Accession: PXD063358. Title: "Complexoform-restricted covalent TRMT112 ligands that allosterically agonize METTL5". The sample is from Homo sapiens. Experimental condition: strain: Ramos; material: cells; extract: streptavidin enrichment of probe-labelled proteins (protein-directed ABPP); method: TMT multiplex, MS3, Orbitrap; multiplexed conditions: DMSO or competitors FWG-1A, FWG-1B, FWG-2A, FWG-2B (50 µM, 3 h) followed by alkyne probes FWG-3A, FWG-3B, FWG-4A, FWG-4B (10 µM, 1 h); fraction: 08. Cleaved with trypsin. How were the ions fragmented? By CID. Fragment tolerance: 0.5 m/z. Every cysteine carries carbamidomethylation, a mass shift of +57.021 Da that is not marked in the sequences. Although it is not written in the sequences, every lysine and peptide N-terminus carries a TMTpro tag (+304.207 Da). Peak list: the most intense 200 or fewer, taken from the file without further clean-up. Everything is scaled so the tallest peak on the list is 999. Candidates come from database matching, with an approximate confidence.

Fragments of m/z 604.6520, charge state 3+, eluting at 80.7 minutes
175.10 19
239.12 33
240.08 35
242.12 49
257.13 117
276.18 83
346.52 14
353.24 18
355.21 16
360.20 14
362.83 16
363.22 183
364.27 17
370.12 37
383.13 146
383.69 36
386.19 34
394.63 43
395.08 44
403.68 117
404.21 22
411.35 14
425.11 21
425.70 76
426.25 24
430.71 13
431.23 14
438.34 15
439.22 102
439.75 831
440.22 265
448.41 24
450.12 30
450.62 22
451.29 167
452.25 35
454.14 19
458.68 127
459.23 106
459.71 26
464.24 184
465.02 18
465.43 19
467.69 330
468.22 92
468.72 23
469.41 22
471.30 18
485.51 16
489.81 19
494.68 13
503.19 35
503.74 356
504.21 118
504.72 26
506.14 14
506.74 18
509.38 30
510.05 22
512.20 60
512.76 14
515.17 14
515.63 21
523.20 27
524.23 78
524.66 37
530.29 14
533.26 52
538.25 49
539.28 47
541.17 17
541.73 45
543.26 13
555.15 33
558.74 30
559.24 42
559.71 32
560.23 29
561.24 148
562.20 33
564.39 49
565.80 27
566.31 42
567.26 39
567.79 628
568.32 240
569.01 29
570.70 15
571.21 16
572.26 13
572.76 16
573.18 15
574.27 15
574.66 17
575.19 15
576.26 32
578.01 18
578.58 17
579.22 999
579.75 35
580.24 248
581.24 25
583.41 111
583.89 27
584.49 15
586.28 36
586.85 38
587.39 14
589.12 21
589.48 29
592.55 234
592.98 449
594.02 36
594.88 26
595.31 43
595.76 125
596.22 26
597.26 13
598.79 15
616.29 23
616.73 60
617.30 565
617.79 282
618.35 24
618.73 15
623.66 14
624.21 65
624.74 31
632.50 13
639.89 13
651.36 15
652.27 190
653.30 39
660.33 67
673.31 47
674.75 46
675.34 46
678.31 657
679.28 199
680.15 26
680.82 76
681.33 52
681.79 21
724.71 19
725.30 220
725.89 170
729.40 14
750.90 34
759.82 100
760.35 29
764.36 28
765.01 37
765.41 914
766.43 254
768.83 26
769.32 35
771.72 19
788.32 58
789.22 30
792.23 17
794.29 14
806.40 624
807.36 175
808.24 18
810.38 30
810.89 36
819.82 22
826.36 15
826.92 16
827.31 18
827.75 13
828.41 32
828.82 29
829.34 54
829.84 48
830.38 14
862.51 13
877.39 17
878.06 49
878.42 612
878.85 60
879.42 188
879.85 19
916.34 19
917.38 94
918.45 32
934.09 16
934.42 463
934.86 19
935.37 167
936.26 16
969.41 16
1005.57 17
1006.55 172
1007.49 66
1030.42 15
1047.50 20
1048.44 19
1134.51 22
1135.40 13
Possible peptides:
1. W(diox)ELLQQVDTSTR: 90%
Error: -2.4 ppm
Share of listed intensity explained: 56%
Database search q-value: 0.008
From protein: Keratin, type II cytoskeletal 1 (KRT1, P04264)
Organism: Homo sapiens
Neutral mass: 1810.934 Da
Matched peaks: 276.18 y2; 363.22 y3; 364.27 y3 iso1; 403.68 y7++; 439.75 b4++; 458.68 y8-H2O++; 464.24 y4; 467.69 y8++; 503.74 b5++; 523.20 b1; 561.24 y5-H2O; 567.79 b6++; 579.22 y5; 617.30 b7++; 652.27 b2; 653.30 b2 iso1; 678.31 y6; 679.28 y6 iso1; 725.30 b9++; 759.82 b10-H2O++; 765.41 b3; 766.43 b3 iso1; 806.40 y7; 807.36 y7 iso1; 878.42 b4; 917.38 y8-NH3; 918.45 y8-NH3 iso1; 934.42 y8; 1006.55 b5; 1007.49 b5 iso1; 1047.50 y9; 1134.51 b6; 1135.40 b6 iso1